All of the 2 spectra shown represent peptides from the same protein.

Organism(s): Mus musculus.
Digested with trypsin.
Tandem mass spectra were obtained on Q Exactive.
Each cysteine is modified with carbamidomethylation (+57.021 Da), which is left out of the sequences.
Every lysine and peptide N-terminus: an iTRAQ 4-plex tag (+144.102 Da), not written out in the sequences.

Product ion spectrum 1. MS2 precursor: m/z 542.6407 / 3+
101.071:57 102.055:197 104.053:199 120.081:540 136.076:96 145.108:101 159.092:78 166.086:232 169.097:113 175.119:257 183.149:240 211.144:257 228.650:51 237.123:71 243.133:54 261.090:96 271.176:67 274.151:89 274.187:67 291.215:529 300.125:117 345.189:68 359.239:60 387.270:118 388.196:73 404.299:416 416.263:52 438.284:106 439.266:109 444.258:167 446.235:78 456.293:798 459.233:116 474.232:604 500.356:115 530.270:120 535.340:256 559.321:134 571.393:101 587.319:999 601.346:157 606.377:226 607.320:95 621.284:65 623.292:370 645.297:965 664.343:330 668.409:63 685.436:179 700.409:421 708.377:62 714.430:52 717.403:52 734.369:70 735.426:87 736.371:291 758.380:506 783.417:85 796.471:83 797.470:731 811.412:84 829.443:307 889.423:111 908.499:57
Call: EAELLEPLMPAIR [99%]
Fragment matches:
- 102.055: immonium E
- 104.053: immonium M
- 145.108: cleaved tag
- 175.119: y1
- 228.650: y4(2+)
- 271.176: y2-NH3
- 274.151: b1
- 345.189: b2
- 359.239: y3
- 438.284: y4-H2O
- 439.266: y4-NH3
- 446.235: a3
- 456.293: y4
- 474.232: b3
- 559.321: a4
- 587.319: b4
- 797.470: y7
- 829.443: b6

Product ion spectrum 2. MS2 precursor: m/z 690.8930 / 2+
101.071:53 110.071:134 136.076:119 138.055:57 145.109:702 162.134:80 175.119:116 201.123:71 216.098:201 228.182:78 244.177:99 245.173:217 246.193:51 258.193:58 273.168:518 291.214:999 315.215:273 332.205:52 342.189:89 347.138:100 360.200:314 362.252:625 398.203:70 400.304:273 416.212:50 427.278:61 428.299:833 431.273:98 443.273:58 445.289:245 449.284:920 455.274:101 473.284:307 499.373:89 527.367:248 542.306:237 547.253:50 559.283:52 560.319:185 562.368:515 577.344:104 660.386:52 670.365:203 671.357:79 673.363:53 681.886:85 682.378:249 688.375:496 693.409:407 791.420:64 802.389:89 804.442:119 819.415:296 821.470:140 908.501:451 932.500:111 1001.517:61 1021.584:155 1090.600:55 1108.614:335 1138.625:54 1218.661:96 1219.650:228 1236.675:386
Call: QSLSQMLSAK [99%]
Fragment matches:
- 101.071: immonium Q
- 145.109: cleaved tag
- 201.123: int. SL
- 216.098: int. SQ
- 245.173: a1
- 273.168: b1
- 291.214: y1
- 332.205: a2
- 342.189: b2-H2O
- 347.138: int. SQM
- 360.200: b2
- 362.252: y2
- 416.212: int. SLSQ
- 431.273: y3-H2O
- 445.289: a3
- 449.284: y3
- 455.274: b3-H2O
- 473.284: b3
- 542.306: b4-H2O
- 560.319: b4
- 562.368: y4
- 670.365: b5-H2O
- 681.886: parent-H2O(2+)
- 682.378: parent-NH3(2+)
- 688.375: b5
- 693.409: y5
- 791.420: a6
- 802.389: b6-NH3
- 804.442: y6-NH3
- 819.415: b6
- 821.470: y6
- 908.501: y7
- 932.500: b7
- 1001.517: b8-H2O
- 1021.584: y8
- 1090.600: y9-H2O
- 1108.614: y9

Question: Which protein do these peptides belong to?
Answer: Coatomer subunit beta (Copb1, Q9JIF7).

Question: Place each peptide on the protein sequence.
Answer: EAELLEPLMPAIR (129-141), QSLSQMLSAK (637-646).

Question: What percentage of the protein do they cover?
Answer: Sequence coverage: 23/953 residues, 2%.